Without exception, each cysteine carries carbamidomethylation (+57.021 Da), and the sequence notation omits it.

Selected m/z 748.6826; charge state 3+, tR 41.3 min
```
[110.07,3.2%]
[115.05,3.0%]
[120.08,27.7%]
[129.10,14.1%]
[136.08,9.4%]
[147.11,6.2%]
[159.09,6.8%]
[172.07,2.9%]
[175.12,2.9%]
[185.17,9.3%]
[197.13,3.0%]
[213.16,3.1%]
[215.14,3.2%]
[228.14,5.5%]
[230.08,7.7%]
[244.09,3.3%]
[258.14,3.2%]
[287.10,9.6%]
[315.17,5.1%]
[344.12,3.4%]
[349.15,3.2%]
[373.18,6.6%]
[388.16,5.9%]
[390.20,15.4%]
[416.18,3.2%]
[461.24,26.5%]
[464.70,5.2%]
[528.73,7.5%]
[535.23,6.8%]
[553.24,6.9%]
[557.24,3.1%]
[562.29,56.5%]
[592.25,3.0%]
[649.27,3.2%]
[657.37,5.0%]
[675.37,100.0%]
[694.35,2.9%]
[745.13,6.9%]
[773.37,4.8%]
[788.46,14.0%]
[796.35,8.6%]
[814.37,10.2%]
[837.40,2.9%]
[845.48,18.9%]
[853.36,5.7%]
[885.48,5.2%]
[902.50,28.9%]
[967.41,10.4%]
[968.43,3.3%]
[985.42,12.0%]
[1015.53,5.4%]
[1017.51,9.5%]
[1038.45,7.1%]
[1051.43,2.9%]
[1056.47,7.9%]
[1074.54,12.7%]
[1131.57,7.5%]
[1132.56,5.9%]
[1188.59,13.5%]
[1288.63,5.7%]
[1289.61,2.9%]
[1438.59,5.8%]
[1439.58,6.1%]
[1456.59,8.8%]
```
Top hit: SGFGGFGGFGGGAGGGDGGILTANEK - 0.99
Monoisotopic mass: 2243.0243 Da
Precursor mass error: +0.7 ppm
Bond coverage: 16 of 25
Protein match: Keratin, type I cytoskeletal 9 (KRT9, P35527)
Species: Homo sapiens
Residues whose order the peaks leave open: S1-G4, G5-F6, G7-F9, N24-E25
Labelled peaks: [(115.05, "int. GG"), (120.08, "immonium F"), (129.10, "y(1)-H2O+"), (147.11, "y(1)+"), (172.07, "int. GGG"), (197.13, "int. LT-H2O"), (215.14, "int. LT"), (228.14, "int. GGI"), (230.08, "int. GGD"), (244.09, "int. NE"), (258.14, "y(2)-H2O+"), (287.10, "int. GGGD"), (349.15, "b(4)+"), (373.18, "y(3)-NH3+"), (388.16, "b(5)-H2O+"), (390.20, "y(3)+"), (416.18, "int. TANE"), (461.24, "y(4)+"), (535.23, "b(6)-H2O+"), (553.24, "b(6)+"), (562.29, "y(5)+"), (592.25, "b(7)-H2O+"), (649.27, "b(8)-H2O+"), (657.37, "y(6)-H2O+"), (675.37, "y(6)+"), (788.46, "y(7)+"), (796.35, "b(9)-H2O+"), (814.37, "b(9)+"), (837.40, "y(20)-H2O++"), (845.48, "y(8)+"), (853.36, "b(10)-H2O+"), (885.48, "y(9)-NH3+"), (902.50, "y(9)+"), (967.41, "b(12)-H2O+"), (985.42, "b(12)+"), (1017.51, "y(10)+"), (1038.45, "b(13)-H2O+"), (1056.47, "b(13)+"), (1074.54, "y(11)+"), (1131.57, "y(12)+"), (1188.59, "y(13)+"), (1438.59, "b(19)-H2O+"), (1456.59, "b(19)+")]

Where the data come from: The origin of the sample is Homo sapiens. The data were collected using HCD fragmentation.